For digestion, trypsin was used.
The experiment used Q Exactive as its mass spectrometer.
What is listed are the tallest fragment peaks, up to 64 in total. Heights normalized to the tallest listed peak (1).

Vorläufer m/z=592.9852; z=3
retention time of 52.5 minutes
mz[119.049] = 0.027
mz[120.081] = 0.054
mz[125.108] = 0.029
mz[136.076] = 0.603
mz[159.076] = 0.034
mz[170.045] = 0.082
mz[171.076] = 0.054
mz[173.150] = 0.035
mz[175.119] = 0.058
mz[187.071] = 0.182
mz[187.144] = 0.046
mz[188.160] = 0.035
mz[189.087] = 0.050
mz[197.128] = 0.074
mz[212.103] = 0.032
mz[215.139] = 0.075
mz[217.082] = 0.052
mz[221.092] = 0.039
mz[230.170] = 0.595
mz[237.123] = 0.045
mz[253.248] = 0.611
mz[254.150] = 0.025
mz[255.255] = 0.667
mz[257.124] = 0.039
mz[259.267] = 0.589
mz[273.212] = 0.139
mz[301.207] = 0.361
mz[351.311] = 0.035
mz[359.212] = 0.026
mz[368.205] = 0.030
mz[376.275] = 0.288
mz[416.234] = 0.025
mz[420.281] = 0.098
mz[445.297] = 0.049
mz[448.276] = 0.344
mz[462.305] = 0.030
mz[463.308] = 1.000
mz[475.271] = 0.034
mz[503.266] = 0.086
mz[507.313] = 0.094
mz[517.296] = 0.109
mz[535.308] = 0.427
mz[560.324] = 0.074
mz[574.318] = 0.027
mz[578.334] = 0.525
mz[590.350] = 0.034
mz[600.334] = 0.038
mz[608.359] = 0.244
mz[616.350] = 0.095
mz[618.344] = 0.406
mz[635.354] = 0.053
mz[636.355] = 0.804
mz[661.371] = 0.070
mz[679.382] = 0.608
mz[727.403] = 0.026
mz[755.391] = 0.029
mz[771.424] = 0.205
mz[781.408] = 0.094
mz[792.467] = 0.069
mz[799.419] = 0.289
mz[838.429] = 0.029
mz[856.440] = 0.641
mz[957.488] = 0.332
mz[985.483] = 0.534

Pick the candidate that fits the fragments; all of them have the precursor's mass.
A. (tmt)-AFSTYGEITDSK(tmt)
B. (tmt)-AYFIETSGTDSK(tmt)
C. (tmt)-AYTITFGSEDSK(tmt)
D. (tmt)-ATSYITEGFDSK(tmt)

Candidate A, (tmt)-AFSTYGEITDSK(tmt).

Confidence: 99%
Fragment ions:
mz,ion
376.275,y1
463.308,y2
578.334,y3
679.382,y4
792.467,y5
301.207,b1
448.276,b2
535.308,b3
636.355,b4
799.419,b5
856.440,b6
985.483,b7
445.297,y2-18
560.324,y3-18
661.371,y4-18
517.296,b3-18
618.344,b4-18
781.408,b5-18
838.429,b6-18
273.212,a1
420.281,a2
507.313,a3
608.359,a4
771.424,a5
957.488,a7
159.076,internal GE-28
171.076,internal ST-18
187.071,internal GE
187.144,internal IT-28
189.087,internal ST
197.128,internal IT-18
215.139,internal IT
217.082,internal TD
221.092,internal YG
120.081,F immonium
136.076,Y immonium
230.170,cleaved tag